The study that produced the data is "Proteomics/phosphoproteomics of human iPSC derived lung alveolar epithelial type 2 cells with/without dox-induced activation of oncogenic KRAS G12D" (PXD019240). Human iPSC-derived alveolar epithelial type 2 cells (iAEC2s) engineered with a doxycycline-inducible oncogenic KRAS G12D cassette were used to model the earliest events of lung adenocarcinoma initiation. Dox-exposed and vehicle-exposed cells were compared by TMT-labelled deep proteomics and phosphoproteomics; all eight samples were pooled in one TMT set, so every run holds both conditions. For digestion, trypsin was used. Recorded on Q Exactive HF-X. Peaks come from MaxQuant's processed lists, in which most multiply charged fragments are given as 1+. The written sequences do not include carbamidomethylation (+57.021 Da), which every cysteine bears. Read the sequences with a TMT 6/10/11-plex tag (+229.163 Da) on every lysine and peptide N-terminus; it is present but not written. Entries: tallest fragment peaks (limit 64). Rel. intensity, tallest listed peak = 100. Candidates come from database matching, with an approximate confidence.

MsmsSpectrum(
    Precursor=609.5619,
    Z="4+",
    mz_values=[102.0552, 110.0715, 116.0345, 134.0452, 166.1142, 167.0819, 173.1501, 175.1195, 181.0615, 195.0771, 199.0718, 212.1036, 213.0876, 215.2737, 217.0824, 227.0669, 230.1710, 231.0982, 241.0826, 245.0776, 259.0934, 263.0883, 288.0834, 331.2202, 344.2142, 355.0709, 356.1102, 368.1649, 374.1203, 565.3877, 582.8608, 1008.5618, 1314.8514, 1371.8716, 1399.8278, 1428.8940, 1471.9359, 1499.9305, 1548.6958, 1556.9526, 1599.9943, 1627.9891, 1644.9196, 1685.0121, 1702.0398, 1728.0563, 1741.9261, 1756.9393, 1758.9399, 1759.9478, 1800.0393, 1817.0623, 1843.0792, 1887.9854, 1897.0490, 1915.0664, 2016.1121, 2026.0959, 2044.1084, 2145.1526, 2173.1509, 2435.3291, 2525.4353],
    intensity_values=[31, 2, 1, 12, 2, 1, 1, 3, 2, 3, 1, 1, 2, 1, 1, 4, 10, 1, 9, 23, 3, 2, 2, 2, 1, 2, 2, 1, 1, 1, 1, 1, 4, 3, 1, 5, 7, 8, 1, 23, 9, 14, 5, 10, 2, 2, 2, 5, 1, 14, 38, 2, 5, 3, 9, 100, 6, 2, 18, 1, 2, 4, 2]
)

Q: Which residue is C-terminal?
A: The residue is aspartate (D).

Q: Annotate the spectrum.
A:
- b14, 1915.0664
- b13, 1800.0393
- imm(E), 102.0552
- b10, 1556.9526
- y2-H2O, 245.0776
- b15, 2044.1084
- b11, 1627.9891
- y1, 134.0452
- tag ion, 230.1710
- b12, 1685.0121
- a11, 1599.9943
- b14-H2O, 1897.0490
- internal-EE-H2O, 241.0826
- b9, 1499.9305
- a9, 1471.9359
- a15, 2016.1121
- b8, 1428.8940
- b6, 1314.8514
- internal-EE, 259.0934
- b7, 1371.8716
- y2, 263.0883
- b16, 2173.1509
- b15-H2O, 2026.0959
- internal-GDD, 288.0834
- b1, 344.2142
- internal-EE-CO, 231.0982
- b4²⁺, 565.3877
- a16, 2145.1526
- y3-H2O, 374.1203
- y1-H2O, 116.0345

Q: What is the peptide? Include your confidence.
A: NAKKGQGGAGAGDDEEED 0.99

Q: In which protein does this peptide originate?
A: Small ribosomal subunit protein uS4 (RPS9, P46781), residues 177 to 194.

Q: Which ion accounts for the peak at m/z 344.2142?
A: The identity of the m/z 344.2142 peak is b1: the first residue (N), charge 1+.

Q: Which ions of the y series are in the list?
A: y1 and y2.